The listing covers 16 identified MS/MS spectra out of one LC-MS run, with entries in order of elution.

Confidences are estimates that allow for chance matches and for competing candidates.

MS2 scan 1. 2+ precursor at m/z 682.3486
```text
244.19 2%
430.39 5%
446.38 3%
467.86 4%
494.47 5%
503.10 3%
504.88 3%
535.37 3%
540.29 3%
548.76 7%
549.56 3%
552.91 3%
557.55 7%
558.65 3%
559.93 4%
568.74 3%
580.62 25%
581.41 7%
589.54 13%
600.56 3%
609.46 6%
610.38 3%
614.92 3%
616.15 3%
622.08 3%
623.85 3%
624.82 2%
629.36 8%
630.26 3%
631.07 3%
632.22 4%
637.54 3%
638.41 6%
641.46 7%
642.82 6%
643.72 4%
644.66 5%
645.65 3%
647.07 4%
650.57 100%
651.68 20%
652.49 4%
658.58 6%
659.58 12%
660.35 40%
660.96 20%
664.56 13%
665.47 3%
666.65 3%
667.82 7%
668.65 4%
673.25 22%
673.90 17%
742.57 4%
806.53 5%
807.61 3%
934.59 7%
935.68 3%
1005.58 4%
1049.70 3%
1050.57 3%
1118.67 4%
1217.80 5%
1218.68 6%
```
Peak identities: {"659.58": "y6", "1049.70": "y9 +DKM[Oxidation]", "589.54": "y10^2 +Q", "1005.58": "b9", "1118.67": "b10 +L", "1217.80": "b11 +V", "641.46": "y6-H2O", "580.62": "y10-H2O^2", "673.25": "prec-H2O^2", "1050.57": "y9 isotope"}
Match: ADQDKM[Oxidation]TQALVK - 99%

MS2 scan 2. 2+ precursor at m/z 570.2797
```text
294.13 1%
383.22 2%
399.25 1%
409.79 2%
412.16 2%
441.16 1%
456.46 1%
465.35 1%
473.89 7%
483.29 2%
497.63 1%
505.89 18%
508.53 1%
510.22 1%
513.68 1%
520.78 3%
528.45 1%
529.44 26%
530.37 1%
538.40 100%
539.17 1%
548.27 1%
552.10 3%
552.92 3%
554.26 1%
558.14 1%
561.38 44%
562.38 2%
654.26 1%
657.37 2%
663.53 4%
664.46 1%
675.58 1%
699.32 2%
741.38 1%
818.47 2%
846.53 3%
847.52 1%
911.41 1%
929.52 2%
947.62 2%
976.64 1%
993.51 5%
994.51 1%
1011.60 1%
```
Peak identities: {"505.89": "y8^2", "699.32": "b6", "846.53": "b7 +F", "561.38": "prec-H2O^2", "847.52": "b7 isotope"}
Match: ELREGNFM[Oxidation]K - 98%

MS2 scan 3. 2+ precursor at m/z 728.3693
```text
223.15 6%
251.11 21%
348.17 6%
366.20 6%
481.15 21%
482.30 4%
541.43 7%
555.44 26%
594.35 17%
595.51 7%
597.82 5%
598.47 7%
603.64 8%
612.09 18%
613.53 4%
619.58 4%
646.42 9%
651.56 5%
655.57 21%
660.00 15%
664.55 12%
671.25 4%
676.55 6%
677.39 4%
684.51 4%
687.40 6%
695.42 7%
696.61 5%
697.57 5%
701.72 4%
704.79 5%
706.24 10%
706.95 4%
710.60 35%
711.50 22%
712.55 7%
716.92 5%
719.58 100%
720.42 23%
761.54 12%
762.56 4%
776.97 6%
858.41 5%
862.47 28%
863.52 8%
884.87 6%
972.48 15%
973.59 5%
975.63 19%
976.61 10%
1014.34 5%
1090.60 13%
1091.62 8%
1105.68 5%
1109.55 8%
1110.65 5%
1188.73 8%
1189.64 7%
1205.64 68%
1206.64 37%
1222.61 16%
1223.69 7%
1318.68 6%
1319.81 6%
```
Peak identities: {"598.47": "y5", "761.54": "y6 +Y", "862.47": "y7 +T", "975.63": "y8 +I", "1090.60": "y9 +D", "1205.64": "y10 +D", "1318.68": "y11 +L", "660.00": "y11^2", "251.11": "b2 +HL", "366.20": "b3 +D", "481.15": "b4 +D", "594.35": "b5 +I", "695.42": "b6 +T", "858.41": "b7 +Y", "972.48": "b8 +N", "1109.55": "b9 +H", "555.44": "b9^2", "1222.61": "b10 +L", "612.09": "b10^2", "655.57": "b11^2 +S", "348.17": "b3-H2O", "223.15": "a2", "719.58": "prec-H2O^2", "482.30": "b4 isotope", "595.51": "b5 isotope", "762.56": "y6 isotope", "863.52": "y7 isotope", "973.59": "b8 isotope", "976.61": "y8 isotope", "1110.65": "b9 isotope", "1206.64": "y10 isotope", "1223.69": "b10 isotope", "1319.81": "y11 isotope"}
Match: HLDDITYNHLSK - 90%

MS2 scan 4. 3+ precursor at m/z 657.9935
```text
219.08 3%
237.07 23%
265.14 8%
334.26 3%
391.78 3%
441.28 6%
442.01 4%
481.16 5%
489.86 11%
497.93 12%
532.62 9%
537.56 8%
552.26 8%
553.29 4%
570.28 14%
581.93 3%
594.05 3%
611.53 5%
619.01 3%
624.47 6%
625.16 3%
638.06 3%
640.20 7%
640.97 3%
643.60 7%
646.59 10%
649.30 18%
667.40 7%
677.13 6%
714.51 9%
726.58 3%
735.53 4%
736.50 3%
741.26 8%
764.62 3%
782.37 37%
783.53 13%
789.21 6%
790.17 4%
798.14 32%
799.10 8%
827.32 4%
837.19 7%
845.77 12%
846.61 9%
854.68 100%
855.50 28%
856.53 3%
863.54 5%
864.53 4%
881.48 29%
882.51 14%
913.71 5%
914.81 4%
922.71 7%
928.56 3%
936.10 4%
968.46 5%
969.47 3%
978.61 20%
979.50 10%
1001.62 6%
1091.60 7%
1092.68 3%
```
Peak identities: {"552.26": "y4", "667.40": "y5 +D", "782.37": "y6 +D", "881.48": "y7 +V", "441.28": "y7^2", "497.93": "y8^2 +I", "798.14": "y13^2", "532.62": "y13^3", "854.68": "y14^2 +I", "570.28": "y14^3", "936.10": "y15^2 +Y", "265.14": "b2 +TY", "735.53": "b6", "978.61": "b8 +QD", "489.86": "b8^2", "649.30": "y5-H2O", "237.07": "a2", "553.29": "y4 isotope", "783.53": "y6 isotope", "882.51": "y7 isotope", "979.50": "b8 isotope"}
Match: TYINKDQDIVDDYKNK - 99%

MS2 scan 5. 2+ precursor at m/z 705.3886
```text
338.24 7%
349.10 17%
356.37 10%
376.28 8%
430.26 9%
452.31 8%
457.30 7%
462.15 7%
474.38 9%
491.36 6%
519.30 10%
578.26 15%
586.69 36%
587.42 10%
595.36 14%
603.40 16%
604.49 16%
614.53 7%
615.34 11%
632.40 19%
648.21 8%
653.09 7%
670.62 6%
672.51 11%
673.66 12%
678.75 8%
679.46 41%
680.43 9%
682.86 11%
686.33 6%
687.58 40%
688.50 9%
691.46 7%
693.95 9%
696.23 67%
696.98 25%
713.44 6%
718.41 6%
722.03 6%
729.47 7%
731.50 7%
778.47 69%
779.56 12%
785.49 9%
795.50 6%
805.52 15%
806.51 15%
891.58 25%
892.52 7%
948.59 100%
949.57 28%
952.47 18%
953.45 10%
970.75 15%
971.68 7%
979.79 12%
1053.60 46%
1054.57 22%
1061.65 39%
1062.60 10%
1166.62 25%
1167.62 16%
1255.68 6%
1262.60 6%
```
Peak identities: {"376.28": "y3 +TKK", "491.36": "y4 +D", "578.26": "y5 +S", "679.46": "y6 +T", "778.47": "y7 +V", "891.58": "y8 +I", "948.59": "y9 +G", "1061.65": "y10 +L", "595.36": "y11^2 +Q", "349.10": "b3 +GYQ", "462.15": "b4 +L", "519.30": "b5 +G", "632.40": "b6 +I", "731.50": "b7 +V", "615.34": "b6-NH3", "713.44": "b7-H2O", "696.23": "prec-H2O^2", "680.43": "y6 isotope", "779.56": "y7 isotope", "892.52": "y8 isotope", "949.57": "y9 isotope", "1062.60": "y10 isotope"}
Match: GYQLGIVTSDTKK - 99%

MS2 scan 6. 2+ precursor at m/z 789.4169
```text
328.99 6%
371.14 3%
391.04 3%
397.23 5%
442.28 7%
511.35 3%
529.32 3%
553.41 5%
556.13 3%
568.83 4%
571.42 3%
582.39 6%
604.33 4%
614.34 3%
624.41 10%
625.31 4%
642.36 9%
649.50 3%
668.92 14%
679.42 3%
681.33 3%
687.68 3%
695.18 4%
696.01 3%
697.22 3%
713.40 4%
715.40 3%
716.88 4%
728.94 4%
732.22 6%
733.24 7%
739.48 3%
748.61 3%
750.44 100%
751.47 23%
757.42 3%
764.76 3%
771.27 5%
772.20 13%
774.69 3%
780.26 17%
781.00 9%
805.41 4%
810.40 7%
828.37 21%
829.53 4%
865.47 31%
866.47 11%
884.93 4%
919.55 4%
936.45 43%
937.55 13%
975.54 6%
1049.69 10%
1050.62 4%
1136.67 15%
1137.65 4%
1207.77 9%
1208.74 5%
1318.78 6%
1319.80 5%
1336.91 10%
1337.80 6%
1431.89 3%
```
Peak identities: {"397.23": "y3 +HLK", "582.39": "y5 +NA", "750.44": "y7 +PA", "865.47": "y8 +D", "936.45": "y9 +A", "1049.69": "y10 +I", "1136.67": "y11 +S", "568.83": "y11^2", "1207.77": "y12 +A", "604.33": "y12^2", "1336.91": "y13 +E", "668.92": "y13^2", "371.14": "b3 +IQE", "442.28": "b4 +A", "529.32": "b5 +S", "642.36": "b6 +I", "713.40": "b7 +A", "828.37": "b8 +D", "1431.89": "b14", "919.55": "y9-NH3", "511.35": "b5-H2O", "624.41": "b6-H2O", "810.40": "b8-H2O", "614.34": "a6", "780.26": "prec-H2O^2", "751.47": "y7 isotope", "829.53": "b8 isotope", "866.47": "y8 isotope", "937.55": "y9 isotope", "1050.62": "y10 isotope", "1137.65": "y11 isotope", "1208.74": "y12 isotope", "1337.80": "y13 isotope"}
Match: IQEASIADPANAHLK - 99%

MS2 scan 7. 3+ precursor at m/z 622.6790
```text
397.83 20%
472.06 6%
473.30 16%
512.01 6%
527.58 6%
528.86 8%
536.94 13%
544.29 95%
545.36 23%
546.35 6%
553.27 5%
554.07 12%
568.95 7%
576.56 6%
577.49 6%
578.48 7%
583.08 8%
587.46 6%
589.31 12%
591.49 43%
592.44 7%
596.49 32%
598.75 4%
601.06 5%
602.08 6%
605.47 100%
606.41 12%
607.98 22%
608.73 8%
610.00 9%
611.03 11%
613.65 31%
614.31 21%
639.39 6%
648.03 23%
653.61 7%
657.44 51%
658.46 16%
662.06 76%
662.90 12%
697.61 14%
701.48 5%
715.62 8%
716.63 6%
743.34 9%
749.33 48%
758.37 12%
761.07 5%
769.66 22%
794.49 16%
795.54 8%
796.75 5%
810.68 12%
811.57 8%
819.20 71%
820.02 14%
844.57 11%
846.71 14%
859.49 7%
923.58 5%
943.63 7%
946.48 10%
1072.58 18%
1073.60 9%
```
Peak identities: {"473.30": "y4", "544.29": "y5 +A", "657.44": "y6 +I", "794.49": "y7 +H", "397.83": "y7^2", "923.58": "y8 +E", "512.01": "y9^2 +V", "576.56": "y10^2 +E", "769.66": "y13^2 +TRE", "819.20": "y14^2 +V", "589.31": "y15^3 +K", "844.57": "b7", "943.63": "b8 +V", "1072.58": "b9 +E", "536.94": "b9^2", "605.47": "b10^2 +H", "662.06": "b11^2 +I", "697.61": "b12^2 +A", "846.71": "b15^2 +NLA", "639.39": "y6-H2O", "596.49": "b10-H2O^2", "545.36": "y5 isotope", "658.46": "y6 isotope", "795.54": "y7 isotope", "1073.60": "b9 isotope"}
Match: TKVTREEVEHIANLAR - 99%

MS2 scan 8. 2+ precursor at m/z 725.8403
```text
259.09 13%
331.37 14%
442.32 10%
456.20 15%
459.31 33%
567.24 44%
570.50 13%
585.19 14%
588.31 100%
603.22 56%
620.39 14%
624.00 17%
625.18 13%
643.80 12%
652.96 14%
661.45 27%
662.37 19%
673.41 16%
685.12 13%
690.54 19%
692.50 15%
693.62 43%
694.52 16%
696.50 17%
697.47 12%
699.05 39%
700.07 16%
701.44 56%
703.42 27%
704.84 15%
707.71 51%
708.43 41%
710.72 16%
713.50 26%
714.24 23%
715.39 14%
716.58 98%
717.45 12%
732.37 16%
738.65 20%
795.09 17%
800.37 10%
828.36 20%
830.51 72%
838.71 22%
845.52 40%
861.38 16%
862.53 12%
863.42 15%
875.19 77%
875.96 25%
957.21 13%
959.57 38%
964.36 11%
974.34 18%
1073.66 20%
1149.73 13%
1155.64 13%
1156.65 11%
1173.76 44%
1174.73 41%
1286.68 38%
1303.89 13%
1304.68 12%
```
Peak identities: {"331.37": "y3 +AIK", "459.31": "y4 +Q", "588.31": "y5 +E", "701.44": "y6 +I", "830.51": "y7 +E", "959.57": "y8 +E", "1073.66": "y9 +N", "661.45": "y11^2 +M[Oxidation]T", "863.42": "b7", "442.32": "y4-NH3", "259.09": "b2-H2O", "603.22": "b5-H2O", "732.37": "b6-H2O", "974.34": "b8-H2O", "1286.68": "b11-H2O", "716.58": "prec-H2O^2"}
Match: EM[Oxidation]TNEEIEQAIK - 99%

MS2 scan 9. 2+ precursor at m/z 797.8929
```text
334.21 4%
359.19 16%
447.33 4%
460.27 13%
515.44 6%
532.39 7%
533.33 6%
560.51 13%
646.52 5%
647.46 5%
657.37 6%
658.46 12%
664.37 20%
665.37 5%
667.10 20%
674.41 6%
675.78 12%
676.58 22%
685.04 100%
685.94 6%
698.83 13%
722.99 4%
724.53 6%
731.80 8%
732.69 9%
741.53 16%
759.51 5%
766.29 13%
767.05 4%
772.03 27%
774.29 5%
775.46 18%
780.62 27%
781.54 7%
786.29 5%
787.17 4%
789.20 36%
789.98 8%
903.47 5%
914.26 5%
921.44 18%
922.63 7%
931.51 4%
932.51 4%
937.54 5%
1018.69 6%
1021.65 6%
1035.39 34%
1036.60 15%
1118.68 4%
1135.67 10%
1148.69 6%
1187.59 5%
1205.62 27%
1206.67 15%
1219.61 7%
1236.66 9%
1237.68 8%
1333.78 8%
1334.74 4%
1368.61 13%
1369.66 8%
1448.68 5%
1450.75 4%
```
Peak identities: {"359.19": "y3 +PDK", "460.27": "y4 +T", "664.37": "y6 +GM[Oxidation]", "921.44": "y8 +EQ", "1035.39": "y9 +N", "1148.69": "y10 +L", "1205.62": "y11 +G", "1368.61": "y12 +Y", "685.04": "y12^2", "741.53": "y13^2 +L", "447.33": "b4", "560.51": "b5 +L", "674.41": "b6 +N", "931.51": "b8 +EQ", "1135.67": "b10 +GM[Oxidation]", "1236.66": "b11 +T", "1333.78": "b12 +P", "1448.68": "b13 +D", "903.47": "y8-H2O", "1187.59": "y11-H2O", "657.37": "b6-NH3", "1118.68": "b10-NH3", "1219.61": "b11-NH3", "532.39": "a5", "646.52": "a6", "775.46": "a7 or y7-NH3", "789.20": "prec-H2O^2", "665.37": "y6 isotope", "922.63": "y8 isotope", "1206.67": "y11 isotope", "1237.68": "b11 isotope", "1334.74": "b12 isotope", "1369.66": "y12 isotope"}
Match: ILYGLNEQGM[Oxidation]TPDK - 99%

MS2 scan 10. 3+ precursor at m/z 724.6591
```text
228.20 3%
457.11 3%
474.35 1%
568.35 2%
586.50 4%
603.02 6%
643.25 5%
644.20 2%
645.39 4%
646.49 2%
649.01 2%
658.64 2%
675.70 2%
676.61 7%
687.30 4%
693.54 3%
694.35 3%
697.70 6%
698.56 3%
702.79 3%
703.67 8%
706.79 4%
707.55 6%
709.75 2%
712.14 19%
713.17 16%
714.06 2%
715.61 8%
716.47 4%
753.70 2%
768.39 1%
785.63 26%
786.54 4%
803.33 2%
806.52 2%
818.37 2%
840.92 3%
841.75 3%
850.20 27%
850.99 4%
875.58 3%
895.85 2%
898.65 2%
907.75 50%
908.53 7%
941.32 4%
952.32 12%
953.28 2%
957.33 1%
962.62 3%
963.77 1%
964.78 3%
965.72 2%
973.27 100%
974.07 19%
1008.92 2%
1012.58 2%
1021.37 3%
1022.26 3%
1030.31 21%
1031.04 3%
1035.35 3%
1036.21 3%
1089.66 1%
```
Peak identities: {"676.61": "y12^2", "712.14": "y13^2 +A", "850.20": "y15^2 +EF", "907.75": "y16^2 +D", "973.27": "y17^2 +M", "1030.31": "y18^2 +N", "228.20": "b2 +LN", "785.63": "y14^2 or b15-H2O^2"}
Match: LNMDEFAM[Oxidation]GGSTETSYFKK - 90%

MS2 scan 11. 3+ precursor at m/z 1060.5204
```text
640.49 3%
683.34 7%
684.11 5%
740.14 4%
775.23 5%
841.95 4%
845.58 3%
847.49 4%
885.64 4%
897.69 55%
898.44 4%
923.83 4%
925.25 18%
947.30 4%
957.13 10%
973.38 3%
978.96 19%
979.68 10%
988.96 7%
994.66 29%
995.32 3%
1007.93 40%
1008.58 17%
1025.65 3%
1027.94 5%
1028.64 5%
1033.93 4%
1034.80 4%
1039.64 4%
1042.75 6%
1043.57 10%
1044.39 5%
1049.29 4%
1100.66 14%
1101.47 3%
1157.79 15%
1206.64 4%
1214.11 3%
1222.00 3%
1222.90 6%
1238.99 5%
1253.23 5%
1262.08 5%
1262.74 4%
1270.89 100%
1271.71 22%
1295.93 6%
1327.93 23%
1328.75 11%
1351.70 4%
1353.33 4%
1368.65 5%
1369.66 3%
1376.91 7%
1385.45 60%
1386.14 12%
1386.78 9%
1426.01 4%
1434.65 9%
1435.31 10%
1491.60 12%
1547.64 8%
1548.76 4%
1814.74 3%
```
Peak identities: {"683.34": "y12^2", "897.69": "y16^2", "978.96": "y17^2 +Y", "1043.57": "y18^2 +E", "1100.66": "y19^2 +N", "1157.79": "y20^2 +N", "1222.00": "y21^2 +E", "1270.89": "y22^2 +P", "1327.93": "y23^2 +N", "1385.45": "y24^2 +D", "1434.65": "y25^2 +V", "957.13": "y25^3", "1491.60": "y26^2 +L", "994.66": "y26^3", "640.49": "b6", "1386.78": "b12", "1814.74": "b16", "1008.58": "b18^2 +NS", "1351.70": "b24^2", "1206.64": "b11-NH3", "1368.65": "b12-H2O"}
Match: VVLVDNPENNEYPM[Oxidation]AINSTNKDEVFVGR - 99%

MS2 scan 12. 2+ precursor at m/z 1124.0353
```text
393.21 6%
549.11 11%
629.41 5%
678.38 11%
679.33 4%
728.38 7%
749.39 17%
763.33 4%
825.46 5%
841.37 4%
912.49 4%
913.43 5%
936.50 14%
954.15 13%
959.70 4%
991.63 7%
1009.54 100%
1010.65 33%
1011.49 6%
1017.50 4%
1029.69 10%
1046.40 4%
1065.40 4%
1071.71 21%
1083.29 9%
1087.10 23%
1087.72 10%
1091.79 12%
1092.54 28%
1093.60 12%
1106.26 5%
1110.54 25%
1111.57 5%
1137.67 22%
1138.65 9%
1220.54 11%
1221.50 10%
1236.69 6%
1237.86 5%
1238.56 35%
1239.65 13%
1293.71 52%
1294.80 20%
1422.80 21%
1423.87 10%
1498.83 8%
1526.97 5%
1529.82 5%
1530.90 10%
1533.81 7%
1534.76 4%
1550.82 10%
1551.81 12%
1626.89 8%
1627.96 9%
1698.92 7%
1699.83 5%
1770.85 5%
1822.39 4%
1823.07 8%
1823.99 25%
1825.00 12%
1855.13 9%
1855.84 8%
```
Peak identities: {"393.21": "y3 +FVK", "678.38": "y6 +EGV", "749.39": "y7 +A", "912.49": "y8 +Y", "1009.54": "y9 +P", "1137.67": "y10 +Q", "1236.69": "y11 +V", "1293.71": "y12 +G", "1422.80": "y13 +E", "1550.82": "y14 +Q", "1770.85": "y16 +GY", "959.70": "y17^2 +M[Oxidation]", "825.46": "b7", "1110.54": "b10 +EGV", "1238.56": "b11 +Q", "1698.92": "b15", "991.63": "y9-H2O", "1533.81": "y14-NH3", "936.50": "b8-H2O", "1092.54": "b10-H2O", "1220.54": "b11-H2O", "1551.81": "b14-H2O", "1010.65": "y9 isotope", "1093.60": "b10-H2O isotope", "1111.57": "b10 isotope", "1138.65": "y10 isotope", "1237.86": "y11 isotope", "1239.65": "b11 isotope", "1294.80": "y12 isotope", "1423.87": "y13 isotope", "1534.76": "y14-NH3 isotope", "1699.83": "b15 isotope"}
Match: LTDM[Oxidation]GYQEGVQPYAEGVFVK - 99%

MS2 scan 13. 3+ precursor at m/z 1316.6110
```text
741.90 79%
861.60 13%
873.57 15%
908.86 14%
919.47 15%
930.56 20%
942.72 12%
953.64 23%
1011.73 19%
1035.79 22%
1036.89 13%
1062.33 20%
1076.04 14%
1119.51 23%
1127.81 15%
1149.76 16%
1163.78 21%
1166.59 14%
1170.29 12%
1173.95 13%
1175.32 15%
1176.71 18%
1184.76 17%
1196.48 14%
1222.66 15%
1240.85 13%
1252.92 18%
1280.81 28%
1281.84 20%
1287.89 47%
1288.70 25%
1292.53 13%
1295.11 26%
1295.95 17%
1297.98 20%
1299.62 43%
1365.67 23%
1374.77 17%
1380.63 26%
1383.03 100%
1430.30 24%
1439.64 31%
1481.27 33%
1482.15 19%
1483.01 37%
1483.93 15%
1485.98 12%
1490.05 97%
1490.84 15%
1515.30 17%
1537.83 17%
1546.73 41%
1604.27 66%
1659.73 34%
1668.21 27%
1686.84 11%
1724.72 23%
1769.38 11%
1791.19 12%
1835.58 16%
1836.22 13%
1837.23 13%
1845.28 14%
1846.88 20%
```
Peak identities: {"1163.78": "y10", "1483.01": "y12 +YR", "741.90": "y12^2", "1011.73": "y16^2", "1062.33": "y17^2 +T", "1240.85": "y20^2 +QDN", "1383.03": "y23^2 +LGN", "1439.64": "y24^2 +L", "1490.05": "y25^2 +T", "1546.73": "y26^2 +I", "1668.21": "y28^2 +QD", "1724.72": "y29^2 +L", "1184.76": "b10", "953.64": "b8-NH3", "1280.81": "b11-NH3", "1835.58": "b31-H2O^2", "1297.98": "y21^2 or b11", "1281.84": "b11-NH3 isotope", "1483.93": "y12 isotope"}
Match: QQDELQDITLLGNQDNTYNFDYRPDVLESFDNK - 90%

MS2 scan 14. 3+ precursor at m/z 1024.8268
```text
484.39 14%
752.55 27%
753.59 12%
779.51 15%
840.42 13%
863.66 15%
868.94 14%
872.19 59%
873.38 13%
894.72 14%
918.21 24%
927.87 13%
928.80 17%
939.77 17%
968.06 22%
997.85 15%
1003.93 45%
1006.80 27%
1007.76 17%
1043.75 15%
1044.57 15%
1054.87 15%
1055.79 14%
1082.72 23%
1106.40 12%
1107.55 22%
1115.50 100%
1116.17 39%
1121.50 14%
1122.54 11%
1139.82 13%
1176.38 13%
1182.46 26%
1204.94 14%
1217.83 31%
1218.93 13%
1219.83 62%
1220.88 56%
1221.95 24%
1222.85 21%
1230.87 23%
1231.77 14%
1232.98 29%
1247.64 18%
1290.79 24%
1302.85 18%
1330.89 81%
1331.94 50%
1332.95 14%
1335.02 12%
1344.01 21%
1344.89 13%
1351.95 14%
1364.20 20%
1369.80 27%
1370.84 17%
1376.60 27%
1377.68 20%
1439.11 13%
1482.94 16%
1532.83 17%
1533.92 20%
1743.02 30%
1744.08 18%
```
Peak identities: {"484.39": "y4", "1107.55": "y9", "1369.80": "y11 +FD", "1482.94": "y12 +I", "1743.02": "y14 +PY", "872.19": "y14^2", "928.80": "y15^2 +I", "1351.95": "y22^2", "939.77": "b8", "1054.87": "b9 +D", "1217.83": "b10 +Y", "1330.89": "b11 +I", "1302.85": "a11", "1218.93": "b10 isotope", "1331.94": "b11 isotope", "1370.84": "y11 isotope", "1744.08": "y14 isotope"}
Match: LQERPTTLDYIPYIFDSFM[Oxidation]ELHGDR - 90%

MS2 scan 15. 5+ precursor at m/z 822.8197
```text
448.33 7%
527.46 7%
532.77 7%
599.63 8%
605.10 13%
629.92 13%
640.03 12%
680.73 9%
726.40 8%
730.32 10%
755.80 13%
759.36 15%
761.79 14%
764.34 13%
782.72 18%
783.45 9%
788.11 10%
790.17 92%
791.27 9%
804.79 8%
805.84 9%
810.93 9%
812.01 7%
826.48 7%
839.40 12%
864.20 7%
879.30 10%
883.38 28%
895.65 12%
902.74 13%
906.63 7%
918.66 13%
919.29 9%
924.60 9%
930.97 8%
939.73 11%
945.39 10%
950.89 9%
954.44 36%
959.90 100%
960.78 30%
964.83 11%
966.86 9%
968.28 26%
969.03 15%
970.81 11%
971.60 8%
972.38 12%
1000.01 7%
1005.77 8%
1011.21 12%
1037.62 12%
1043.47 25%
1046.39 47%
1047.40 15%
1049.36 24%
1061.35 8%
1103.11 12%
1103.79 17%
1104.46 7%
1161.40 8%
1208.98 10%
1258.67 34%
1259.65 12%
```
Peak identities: {"790.17": "y14^2", "918.66": "y17^2 +ASV", "954.44": "y18^2 +A", "1049.36": "y29^3", "895.65": "b8", "448.33": "b8^2", "605.10": "b11^2 +ANQ", "755.80": "b14^2 +STL", "1046.39": "b19^2", "864.20": "b25^3"}
Match: THLSDLDIANQSTLQPIKDIAASVGISEDALEPYGHYK - 90%

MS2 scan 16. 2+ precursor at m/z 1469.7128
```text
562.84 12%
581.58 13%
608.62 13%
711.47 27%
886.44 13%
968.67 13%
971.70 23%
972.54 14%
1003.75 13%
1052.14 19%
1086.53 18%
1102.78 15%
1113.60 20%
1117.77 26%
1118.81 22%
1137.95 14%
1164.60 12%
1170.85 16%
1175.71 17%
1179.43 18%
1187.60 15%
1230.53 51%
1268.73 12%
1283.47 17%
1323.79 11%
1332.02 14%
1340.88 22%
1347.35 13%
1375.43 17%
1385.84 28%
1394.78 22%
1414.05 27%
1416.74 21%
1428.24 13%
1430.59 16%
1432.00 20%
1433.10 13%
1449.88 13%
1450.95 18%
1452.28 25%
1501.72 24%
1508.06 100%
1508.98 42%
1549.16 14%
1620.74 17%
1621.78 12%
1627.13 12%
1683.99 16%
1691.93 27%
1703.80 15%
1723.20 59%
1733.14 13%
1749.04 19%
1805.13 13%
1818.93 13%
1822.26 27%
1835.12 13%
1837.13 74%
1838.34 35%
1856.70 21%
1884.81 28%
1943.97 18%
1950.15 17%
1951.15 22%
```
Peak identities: {"1117.77": "y10", "1230.53": "y11 +I", "1508.06": "y13 +NY", "1837.13": "y16 +DTL", "1950.15": "y17 +I", "1102.78": "b9", "1432.00": "b12 +DTL", "1822.26": "b15 +NYI", "581.58": "b5-NH3", "971.70": "b8-H2O", "1691.93": "b14-NH3", "1805.13": "b15-NH3", "711.47": "y7 or b6", "972.54": "b8-H2O isotope", "1118.81": "y10 isotope", "1433.10": "b12 isotope", "1508.98": "y13 isotope", "1951.15": "y17 isotope"}
Match: LNQEIIDYIDTLNYIDQYSSAGSFR - 90%

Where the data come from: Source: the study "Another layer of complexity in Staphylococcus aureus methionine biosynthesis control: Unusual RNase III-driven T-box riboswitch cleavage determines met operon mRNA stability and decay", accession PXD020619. The sample was prepared from Staphylococcus aureus subsp. aureus str. Newman. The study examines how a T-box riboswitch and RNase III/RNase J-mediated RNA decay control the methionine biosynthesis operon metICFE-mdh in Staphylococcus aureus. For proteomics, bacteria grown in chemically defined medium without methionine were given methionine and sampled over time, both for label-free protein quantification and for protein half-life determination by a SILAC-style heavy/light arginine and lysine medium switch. Conditions of this sample: strain: Newman; material: cells; medium: chemically defined medium without methionine; treatment: methionine addition after methionine deprivation; dose: 10 mM methionine; time: 60 min after methionine addition; method: Orbitrap Elite, label-free. The peptides result from digestion with trypsin. Method used for fragmentation: CID. Low-resolution MS/MS; allow 0.5 m/z on fragment masses.